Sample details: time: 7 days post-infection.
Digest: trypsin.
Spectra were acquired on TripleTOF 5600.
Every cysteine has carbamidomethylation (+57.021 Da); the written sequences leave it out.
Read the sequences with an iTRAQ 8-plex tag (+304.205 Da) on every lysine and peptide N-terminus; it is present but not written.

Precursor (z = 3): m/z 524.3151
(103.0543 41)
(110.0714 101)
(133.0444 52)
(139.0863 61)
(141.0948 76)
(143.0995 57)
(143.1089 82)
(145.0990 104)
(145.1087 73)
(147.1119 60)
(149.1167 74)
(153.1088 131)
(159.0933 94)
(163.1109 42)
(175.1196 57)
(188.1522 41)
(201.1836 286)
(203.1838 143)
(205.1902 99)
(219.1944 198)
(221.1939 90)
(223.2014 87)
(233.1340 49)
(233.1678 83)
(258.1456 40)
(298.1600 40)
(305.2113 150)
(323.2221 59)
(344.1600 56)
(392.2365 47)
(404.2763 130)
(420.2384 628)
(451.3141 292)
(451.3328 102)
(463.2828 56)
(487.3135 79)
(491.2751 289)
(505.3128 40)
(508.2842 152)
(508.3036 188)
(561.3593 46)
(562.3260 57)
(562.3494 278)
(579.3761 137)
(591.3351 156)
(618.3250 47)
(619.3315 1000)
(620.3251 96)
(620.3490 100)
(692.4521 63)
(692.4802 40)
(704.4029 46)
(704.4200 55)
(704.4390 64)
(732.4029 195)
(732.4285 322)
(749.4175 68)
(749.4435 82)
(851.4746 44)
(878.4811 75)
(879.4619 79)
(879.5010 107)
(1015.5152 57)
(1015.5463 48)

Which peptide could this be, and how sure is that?
DAQLFIQK (prob. 99%)

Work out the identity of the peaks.
- b3, 619.3315
- b1, 420.2384
- b4, 732.4285
- y1, 451.3141
- b2, 491.2751
- y2-NH3, 562.3494
- a3, 591.3351
- whole tag, 305.2113
- y2, 579.3761
- b5, 879.5010
- y3, 692.4521
- a2, 463.2828
- a4, 704.4200

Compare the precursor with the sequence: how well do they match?
The calculated m/z comes out at 524.3186, for an error of -6.7 ppm.

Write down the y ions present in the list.
y1, y2 and y3.

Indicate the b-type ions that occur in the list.
b1, b2, b3, b4 and b5.

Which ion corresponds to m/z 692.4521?
m/z 692.4521, ion y3, the last 3 residues (IQK), charge 1+.